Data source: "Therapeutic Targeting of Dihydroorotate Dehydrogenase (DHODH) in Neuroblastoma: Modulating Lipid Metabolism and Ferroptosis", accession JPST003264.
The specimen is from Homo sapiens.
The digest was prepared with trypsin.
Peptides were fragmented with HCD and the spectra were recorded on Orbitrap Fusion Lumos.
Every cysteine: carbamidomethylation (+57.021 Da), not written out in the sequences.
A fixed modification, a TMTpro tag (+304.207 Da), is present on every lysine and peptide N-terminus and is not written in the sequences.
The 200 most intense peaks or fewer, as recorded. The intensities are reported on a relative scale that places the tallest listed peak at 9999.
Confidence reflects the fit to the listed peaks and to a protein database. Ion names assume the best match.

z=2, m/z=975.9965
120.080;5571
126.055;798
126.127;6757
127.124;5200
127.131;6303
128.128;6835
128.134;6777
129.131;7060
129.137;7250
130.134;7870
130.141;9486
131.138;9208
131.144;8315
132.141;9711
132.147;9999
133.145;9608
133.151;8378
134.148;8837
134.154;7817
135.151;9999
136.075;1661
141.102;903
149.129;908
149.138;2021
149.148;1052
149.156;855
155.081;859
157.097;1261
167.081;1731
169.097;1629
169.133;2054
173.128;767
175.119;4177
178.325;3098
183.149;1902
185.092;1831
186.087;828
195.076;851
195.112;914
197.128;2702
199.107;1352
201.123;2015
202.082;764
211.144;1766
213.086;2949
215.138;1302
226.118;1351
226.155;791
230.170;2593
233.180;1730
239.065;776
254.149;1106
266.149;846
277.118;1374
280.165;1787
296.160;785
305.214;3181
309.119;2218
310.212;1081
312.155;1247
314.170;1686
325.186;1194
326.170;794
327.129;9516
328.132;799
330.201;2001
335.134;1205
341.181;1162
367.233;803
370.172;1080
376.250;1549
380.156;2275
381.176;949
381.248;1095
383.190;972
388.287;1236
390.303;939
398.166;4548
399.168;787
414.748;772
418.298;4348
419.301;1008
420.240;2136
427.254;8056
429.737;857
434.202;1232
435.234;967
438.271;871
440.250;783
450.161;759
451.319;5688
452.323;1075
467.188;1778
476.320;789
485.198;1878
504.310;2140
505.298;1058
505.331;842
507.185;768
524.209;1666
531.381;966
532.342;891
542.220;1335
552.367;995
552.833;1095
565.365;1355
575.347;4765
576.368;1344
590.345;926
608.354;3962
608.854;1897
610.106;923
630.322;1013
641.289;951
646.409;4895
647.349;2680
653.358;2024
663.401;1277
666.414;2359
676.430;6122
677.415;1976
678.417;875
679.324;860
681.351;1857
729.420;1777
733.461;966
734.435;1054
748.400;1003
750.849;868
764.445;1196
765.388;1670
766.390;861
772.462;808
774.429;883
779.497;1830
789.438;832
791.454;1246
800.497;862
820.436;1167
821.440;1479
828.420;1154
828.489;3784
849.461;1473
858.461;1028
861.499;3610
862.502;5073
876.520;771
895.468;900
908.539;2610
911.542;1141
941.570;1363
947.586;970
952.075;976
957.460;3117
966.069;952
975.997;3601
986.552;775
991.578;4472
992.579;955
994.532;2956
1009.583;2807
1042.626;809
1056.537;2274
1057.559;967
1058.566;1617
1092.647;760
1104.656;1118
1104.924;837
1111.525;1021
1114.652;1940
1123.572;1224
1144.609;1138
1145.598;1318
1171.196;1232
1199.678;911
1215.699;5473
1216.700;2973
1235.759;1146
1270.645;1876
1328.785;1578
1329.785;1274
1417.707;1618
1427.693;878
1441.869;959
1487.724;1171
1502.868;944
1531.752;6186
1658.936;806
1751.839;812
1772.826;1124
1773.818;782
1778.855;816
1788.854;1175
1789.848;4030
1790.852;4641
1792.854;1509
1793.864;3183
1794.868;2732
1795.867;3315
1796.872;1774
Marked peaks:
175.119 → y1 +R
647.349 → y5
748.400 → y6 +T
895.468 → y7 +F
994.532 → y8 +V
1123.572 → y9 +E
1270.645 → y10 +F
1417.707 → y11 +F
1531.752 → y12 +N
420.240 → b1 +D
681.351 → b3 +NF
828.420 → b4 +F
957.460 → b5 +E
1056.537 → b6 +V
434.202 → y3-NH3
630.322 → y5-NH3
653.358 → a3
975.997 → p²⁺
120.080 → Imm-F
305.214 → cleaved tag
126.127 → tag reporter
127.124 → tag reporter
127.131 → tag reporter
128.128 → tag reporter
128.134 → tag reporter
129.131 → tag reporter
129.137 → tag reporter
130.134 → tag reporter
130.141 → tag reporter
131.138 → tag reporter
131.144 → tag reporter
132.141 → tag reporter
132.147 → tag reporter
133.145 → tag reporter
133.151 → tag reporter
134.148 → tag reporter
134.154 → tag reporter
135.151 → tag reporter
Assignment: DNFFEVFTPVFER (99%)
Molecular formula: C87[13C]7H132N18[15N]2O25; Explained intensity: 42%; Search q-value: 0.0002; Protein match: DnaJ homolog subfamily C member 2 (DNAJC2, Q99543); Position in protein: 176-188; Precursor neutral mass: 1949.978 Da; Residues whose order the peaks leave open: P9-E12
Likely interfering peptide: ILDPNTGEPAPVLSSPPPADVSTFLAFPSPEK, charge 4, m/z 975.53; its peaks: y1 451.319, b2 531.381, b3 646.409, y3 677.415, y4 764.445, y5 861.499, b8 1144.609